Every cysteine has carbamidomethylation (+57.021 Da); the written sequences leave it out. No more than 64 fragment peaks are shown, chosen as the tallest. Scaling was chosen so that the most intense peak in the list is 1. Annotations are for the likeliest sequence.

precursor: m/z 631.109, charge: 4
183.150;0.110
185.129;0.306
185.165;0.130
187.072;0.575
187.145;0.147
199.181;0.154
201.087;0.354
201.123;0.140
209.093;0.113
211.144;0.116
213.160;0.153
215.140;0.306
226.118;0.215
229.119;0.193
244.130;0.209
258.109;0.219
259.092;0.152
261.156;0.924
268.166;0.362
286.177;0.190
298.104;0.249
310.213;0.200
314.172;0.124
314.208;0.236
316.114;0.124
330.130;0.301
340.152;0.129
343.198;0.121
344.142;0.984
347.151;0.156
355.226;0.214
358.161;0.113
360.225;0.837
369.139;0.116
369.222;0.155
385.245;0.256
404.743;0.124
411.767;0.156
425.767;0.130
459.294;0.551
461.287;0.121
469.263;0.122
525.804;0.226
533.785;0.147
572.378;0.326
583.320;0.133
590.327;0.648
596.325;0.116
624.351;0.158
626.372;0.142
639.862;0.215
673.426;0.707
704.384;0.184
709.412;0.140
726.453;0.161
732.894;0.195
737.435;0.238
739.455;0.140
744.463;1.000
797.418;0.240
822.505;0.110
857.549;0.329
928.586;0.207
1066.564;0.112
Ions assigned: -
Proposed sequence: unidentified
Observed mass: 2520.407 Da

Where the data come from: In terms of species, the sample is from Nitrospira moscoviensis. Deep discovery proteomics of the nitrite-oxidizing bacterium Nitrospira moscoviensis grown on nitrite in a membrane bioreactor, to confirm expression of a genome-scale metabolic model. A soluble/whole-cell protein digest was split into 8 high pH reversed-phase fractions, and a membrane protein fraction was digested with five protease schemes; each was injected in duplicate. The sample: strain: M-1; genome: NZ_CP011801.1; material: cells; medium: NOB mineral salts medium with nitrite; setting: membrane bioreactor, steady state; extract: membrane protein fraction (DDM solubilised). The peptides result from digestion with trypsin. The measurements were made on Q Exactive.